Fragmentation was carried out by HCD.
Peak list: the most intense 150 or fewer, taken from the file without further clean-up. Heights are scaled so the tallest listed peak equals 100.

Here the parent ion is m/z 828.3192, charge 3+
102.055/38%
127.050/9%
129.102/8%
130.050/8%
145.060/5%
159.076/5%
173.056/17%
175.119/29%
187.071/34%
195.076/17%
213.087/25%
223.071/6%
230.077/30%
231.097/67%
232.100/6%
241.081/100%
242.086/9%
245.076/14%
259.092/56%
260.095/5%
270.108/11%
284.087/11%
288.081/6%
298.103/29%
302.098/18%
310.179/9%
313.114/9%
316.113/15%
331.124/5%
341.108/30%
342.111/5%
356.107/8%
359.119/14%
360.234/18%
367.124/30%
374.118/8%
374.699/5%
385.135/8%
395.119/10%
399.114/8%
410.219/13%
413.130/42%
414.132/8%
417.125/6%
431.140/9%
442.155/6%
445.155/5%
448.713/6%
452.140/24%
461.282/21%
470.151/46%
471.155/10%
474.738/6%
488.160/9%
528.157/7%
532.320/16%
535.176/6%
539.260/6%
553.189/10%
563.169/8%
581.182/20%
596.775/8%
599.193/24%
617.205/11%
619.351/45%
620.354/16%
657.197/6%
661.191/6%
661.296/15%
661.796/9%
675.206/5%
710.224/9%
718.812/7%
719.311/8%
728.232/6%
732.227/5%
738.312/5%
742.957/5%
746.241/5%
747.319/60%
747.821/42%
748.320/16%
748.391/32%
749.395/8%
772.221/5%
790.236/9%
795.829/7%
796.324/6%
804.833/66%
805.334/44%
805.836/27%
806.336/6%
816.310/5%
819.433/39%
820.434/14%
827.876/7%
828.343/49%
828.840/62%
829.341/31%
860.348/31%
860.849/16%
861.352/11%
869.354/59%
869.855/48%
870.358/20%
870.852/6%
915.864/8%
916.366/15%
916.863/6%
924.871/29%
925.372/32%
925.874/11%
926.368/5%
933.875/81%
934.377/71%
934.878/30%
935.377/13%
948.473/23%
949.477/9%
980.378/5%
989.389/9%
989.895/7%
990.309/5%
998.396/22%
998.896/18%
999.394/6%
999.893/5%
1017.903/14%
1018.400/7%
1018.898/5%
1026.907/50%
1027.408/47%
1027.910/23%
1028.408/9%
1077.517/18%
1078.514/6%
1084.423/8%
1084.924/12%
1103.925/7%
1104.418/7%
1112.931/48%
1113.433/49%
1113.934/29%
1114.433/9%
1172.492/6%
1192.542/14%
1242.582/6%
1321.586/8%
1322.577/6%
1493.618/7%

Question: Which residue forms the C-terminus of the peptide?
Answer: R, that is, arginine.

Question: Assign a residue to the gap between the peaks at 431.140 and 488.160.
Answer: The gap equals 57.020 and corresponds to glycine (G), which has a residue mass of 57.021.

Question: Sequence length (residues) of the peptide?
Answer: Length: 23 residues.

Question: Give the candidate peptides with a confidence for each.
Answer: EEGDGEEEDGDEDEEAESATGKR (confidence 99%)

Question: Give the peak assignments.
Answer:
ion	m/z
a1	102.06
GD-CO internal	145.06
SA internal	159.08
GD internal	173.06
y1	175.12
EG internal	187.07
GDG internal	230.08
a2	231.10
a2 iso1	232.10
b2-H2O	241.08
b2-H2O iso1	242.09
ED internal	245.08
b2	259.09
b2 iso1	260.10
EGD-H2O internal	284.09
DGD internal	288.08
b3-H2O	298.10
EGD internal	302.10
y6++	310.18
b3	316.11
EED-H2O internal	356.11
EGDG internal	359.12
y3	360.23
EED internal	374.12
y7++	374.70
y8++	410.22
b4-H2O	413.13
b4-H2O iso1	414.13
EDGD internal	417.13
b4	431.14
GEEE internal	445.16
y4	461.28
b5-H2O	470.15
b5-H2O iso1	471.16
y9++	474.74
b5	488.16
y5	532.32
y10++	539.26
y11++	596.78
b6-H2O	599.19
b6	617.21
y6	619.35
y6 iso1	620.35
y12++	661.30
y12++ iso1	661.80
y13++	718.81
y13++ iso1	719.31
b7-H2O	728.23
y14-H2O++	738.31
b7	746.24
y14++	747.32
y14++ iso1	747.82
y14++ iso2	748.32
y7	748.39
y7 iso1	749.40
y15-H2O++	795.83
y15-H2O++ iso1	796.32
y15++	804.83
y15++ iso1	805.33
y15++ iso2	805.84
y15++ iso3	806.34
y8	819.43
y8 iso1	820.43
y16-H2O++	860.35
y16-H2O++ iso1	860.85
y16-H2O++ iso2	861.35
y16++	869.35
y16++ iso1	869.86
y16++ iso2	870.36
y16++ iso3	870.85
y17-H2O++	924.87
y17-H2O++ iso1	925.37
y17-H2O++ iso2	925.87
y17-H2O++ iso3	926.37
y17++	933.88
y17++ iso1	934.38
y17++ iso2	934.88
y17++ iso3	935.38
y9	948.47
y9 iso1	949.48
y18-H2O++	989.39
y18-H2O++ iso1	989.90
b9	990.31
y18++	998.40
y18++ iso1	998.90
y18++ iso2	999.39
y18++ iso3	999.89
y19-H2O++	1017.90
y19-H2O++ iso1	1018.40
y19-H2O++ iso2	1018.90
y19++	1026.91
y19++ iso1	1027.41
y19++ iso2	1027.91
y19++ iso3	1028.41
y10	1077.52
y10 iso1	1078.51
y20++	1084.42
y20++ iso1	1084.92
y21-H2O++	1103.93
y21-H2O++ iso1	1104.42
y21++	1112.93
y21++ iso1	1113.43
y21++ iso2	1113.93
y21++ iso3	1114.43
y11	1192.54
y12	1321.59

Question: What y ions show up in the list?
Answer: y1, y3, y4, y5, y6, y7, y8, y9, y10, y11, y12, y13, y14, y15, y16, y17, y18, y19, y20 and y21.

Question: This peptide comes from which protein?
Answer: Prothymosin alpha (PTMA, P06454), residues 68 to 90.

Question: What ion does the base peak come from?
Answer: What appears at m/z 241.081 is b2-H2O, namely the first 2 residues (EE), charge 1+ after loss of water.